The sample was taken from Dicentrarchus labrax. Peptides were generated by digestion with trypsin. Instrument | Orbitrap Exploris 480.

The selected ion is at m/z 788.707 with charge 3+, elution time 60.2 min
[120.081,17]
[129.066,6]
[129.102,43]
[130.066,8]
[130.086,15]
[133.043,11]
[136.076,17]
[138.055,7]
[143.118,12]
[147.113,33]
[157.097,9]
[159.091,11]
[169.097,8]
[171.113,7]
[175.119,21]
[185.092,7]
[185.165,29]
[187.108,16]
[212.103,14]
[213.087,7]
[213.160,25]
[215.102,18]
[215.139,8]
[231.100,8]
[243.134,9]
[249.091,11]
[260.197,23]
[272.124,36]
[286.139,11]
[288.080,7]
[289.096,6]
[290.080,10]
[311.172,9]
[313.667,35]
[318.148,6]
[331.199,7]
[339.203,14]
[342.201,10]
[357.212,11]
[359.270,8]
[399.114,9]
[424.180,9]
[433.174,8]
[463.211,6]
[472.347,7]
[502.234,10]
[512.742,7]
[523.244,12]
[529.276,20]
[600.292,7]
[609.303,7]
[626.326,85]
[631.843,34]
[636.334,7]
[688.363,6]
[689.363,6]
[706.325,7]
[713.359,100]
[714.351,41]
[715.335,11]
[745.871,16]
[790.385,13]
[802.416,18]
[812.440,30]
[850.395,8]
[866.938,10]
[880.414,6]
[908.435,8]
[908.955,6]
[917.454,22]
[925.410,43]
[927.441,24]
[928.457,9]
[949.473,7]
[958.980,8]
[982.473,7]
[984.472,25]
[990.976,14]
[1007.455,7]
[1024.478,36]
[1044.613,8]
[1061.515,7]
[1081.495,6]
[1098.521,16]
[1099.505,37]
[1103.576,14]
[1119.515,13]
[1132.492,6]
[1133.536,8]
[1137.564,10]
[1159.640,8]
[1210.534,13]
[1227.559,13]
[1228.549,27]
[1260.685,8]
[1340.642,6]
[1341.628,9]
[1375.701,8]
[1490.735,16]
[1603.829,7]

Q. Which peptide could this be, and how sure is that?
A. IVEC(+57.02)PDPNVLENGN(+0.98)VSPPQER, 0.98

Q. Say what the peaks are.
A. y6+ at 713.36 | y5+ at 626.33 | b8+ at 925.41 | internal GN(+0.98)V at 272.12 | b9+ at 1024.48 | y5++ at 313.67 | a2+ at 185.17 | b2+ at 213.16 | y9+ at 984.47 | y1+ at 175.12 | y4+ at 529.28 | y10+ at 1098.52 | y11-NH3+ at 1210.53 | y11+ at 1227.56 | immonium C(cam) at 133.04 | b4+ at 502.23 | b3+ at 342.20 | b10+ at 1137.56 | internal PDPN at 424.18 | internal PNV at 311.17 | b9-NH3+ at 1007.46 | y5-NH3+ at 609.30 | internal PDPNVL at 636.33 | y12+ at 1340.64 | y10-NH3+ at 1081.50

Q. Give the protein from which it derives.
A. C3/C5 convertase (LOC127363596, A0A8C4EH92), residues 107 to 127.